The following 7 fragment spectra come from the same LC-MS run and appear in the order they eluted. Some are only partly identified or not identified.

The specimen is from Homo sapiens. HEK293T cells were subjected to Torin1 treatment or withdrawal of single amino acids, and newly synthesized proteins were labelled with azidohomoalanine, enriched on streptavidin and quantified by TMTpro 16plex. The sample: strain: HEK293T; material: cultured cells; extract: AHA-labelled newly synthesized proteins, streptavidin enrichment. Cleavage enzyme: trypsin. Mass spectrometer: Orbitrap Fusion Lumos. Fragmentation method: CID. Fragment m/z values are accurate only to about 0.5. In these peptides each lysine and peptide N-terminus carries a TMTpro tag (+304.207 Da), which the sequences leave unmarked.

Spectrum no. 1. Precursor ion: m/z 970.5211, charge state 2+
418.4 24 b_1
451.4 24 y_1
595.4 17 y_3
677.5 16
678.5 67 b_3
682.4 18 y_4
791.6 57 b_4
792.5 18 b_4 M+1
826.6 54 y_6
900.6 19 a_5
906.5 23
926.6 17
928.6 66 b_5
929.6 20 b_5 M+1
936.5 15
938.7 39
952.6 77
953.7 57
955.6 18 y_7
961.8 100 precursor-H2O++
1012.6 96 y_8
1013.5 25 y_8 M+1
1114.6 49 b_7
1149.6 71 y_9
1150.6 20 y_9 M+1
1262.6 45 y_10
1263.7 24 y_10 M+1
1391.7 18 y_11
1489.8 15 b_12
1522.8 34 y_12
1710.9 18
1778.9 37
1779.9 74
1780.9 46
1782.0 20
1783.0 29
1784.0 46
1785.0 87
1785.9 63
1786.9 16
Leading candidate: LMELHGEGSSSGK
Confidence: very strong, 99%
Lower-ranked matches: none
Modified residues: only the fixed ones
Chemical formula: C70[13C]14H140N18[15N]4O27S
Matched intensity: 57%
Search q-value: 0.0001
Protein match: Small ribosomal subunit protein eS1 (RPS3A, P61247)
Measured neutral mass: 1939.028 Da
Order not shown by the fragments: G8-S9, S11-G12

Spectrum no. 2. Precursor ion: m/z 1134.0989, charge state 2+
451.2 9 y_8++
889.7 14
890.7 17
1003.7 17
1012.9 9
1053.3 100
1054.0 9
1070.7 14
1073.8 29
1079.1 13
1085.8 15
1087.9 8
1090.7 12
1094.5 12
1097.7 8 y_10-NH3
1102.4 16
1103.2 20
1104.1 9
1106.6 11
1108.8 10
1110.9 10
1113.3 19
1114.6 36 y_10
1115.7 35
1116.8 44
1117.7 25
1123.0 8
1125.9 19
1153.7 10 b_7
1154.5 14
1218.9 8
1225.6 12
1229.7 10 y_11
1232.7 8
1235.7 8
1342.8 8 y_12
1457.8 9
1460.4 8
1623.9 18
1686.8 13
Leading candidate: NYTQNIDTLEQVAGIQR
Confidence: strong, 90%
Lower-ranked matches: none
Modified residues: only the fixed ones
Chemical formula: C91[13C]7H160N26[15N]2O33
Matched intensity: 12%
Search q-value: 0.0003
Protein match: NAD-dependent protein deacetylase sirtuin-1 (SIRT1, Q96EB6)
Measured neutral mass: 2266.183 Da
Order not shown by the fragments: N1-N5, T8-L9, E10-R17

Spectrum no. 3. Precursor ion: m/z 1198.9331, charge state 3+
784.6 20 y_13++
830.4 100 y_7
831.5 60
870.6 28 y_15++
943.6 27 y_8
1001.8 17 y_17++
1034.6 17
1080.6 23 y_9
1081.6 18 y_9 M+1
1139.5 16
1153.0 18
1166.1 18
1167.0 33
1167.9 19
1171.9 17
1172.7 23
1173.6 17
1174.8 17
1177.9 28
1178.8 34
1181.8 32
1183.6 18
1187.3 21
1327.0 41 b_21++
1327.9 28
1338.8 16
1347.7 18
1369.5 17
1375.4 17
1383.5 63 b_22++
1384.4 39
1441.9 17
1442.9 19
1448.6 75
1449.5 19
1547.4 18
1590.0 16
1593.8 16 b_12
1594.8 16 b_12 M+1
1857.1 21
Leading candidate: LNLSVTTPYNADFDGDEMNLHLPQSLETR
Confidence: strong, 90%
Lower-ranked matches: none
Modified residues: only the fixed ones
Chemical formula: C150[13C]7H245N39[15N]2O53S
Matched intensity: 34%
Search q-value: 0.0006
Protein match: DNA-directed RNA polymerase II subunit RPB1 (POLR2A, P24928)
Measured neutral mass: 3593.777 Da
Order not shown by the fragments: L1-D12, F13-D14, G15-D16, E17-L20, P23-R29

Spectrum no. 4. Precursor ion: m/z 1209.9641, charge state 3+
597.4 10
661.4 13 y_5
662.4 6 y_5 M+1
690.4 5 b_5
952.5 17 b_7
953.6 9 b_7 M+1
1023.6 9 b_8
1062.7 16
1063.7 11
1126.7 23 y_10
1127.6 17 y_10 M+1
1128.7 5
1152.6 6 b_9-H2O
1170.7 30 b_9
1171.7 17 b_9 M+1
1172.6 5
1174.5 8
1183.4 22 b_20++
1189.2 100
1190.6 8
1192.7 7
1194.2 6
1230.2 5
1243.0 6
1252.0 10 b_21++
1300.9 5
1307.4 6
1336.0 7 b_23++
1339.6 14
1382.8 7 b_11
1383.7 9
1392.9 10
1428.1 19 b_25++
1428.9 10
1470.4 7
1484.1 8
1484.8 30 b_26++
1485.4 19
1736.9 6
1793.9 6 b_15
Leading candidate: GAGTVFDAFPDQVAIQLNDTHPALAIPELM[Oxidation]R
Confidence: strong, 90%
Lower-ranked matches: none
Modified residues: oxidation on M30
Chemical formula: C156[13C]7H256N40[15N]2O49S
Matched intensity: 47%
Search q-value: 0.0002
Protein match: Glycogen phosphorylase, liver form (PYGL, P06737)
Measured neutral mass: 3626.870 Da
Order not shown by the fragments: G1-V5, F6-D7, P10-D11, Q12-I15, Q16-T20, P22-A23, L24-A25, P27-R31

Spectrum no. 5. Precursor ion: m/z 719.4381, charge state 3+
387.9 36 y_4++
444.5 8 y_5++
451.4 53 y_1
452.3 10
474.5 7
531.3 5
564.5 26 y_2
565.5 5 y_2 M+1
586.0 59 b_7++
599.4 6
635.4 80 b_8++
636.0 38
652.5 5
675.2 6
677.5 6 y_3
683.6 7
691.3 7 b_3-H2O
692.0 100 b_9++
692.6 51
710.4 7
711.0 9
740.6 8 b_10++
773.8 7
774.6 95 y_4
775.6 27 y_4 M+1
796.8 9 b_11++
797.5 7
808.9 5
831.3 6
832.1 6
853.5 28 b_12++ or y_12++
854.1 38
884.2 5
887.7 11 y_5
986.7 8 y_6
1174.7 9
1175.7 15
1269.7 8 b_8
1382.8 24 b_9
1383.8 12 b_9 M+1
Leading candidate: FQEFSNIVIPLIK
Confidence: very strong, 99%
Lower-ranked matches: none
Modified residues: only the fixed ones
Chemical formula: C91[13C]14H168N18[15N]4O25
Matched intensity: 71%
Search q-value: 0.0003
Protein match: Proteasome adapter and scaffold protein ECM29 (ECPAS, Q5VYK3)
Measured neutral mass: 2155.292 Da
Order not shown by the fragments: F1-I7

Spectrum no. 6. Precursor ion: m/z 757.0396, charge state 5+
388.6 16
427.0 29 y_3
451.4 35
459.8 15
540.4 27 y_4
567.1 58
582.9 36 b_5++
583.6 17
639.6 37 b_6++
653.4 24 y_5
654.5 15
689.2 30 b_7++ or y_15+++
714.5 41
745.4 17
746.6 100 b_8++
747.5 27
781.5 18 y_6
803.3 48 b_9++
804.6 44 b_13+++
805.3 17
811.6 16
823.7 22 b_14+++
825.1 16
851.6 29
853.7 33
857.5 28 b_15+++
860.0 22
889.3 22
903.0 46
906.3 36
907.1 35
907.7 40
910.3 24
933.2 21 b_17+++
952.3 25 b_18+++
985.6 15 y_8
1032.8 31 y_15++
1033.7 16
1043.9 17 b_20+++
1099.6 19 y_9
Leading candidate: SPKGWLVDLLNKFGTLNGFQILHDR
Confidence: moderate, 70%
Lower-ranked matches: SPKGWLVDLINKFGTLNGFQILHDR (very weak, 30%)
These differ only by I and L, which have the same mass.
Measured neutral mass: 3780.162 Da

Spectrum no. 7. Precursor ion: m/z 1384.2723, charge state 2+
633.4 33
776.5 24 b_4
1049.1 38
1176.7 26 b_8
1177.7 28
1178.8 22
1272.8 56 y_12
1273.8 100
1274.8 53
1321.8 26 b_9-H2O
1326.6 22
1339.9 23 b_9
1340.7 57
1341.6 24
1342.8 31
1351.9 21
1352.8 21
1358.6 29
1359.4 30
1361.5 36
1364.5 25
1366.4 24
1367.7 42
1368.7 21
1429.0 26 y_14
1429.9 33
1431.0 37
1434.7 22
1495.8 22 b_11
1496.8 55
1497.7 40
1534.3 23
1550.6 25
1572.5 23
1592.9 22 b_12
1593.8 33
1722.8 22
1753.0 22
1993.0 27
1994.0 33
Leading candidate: WTAISALEYGVPVTLIGEAVFAR
Confidence: weak, 60%
Lower-ranked matches: none
Measured neutral mass: 2766.530 Da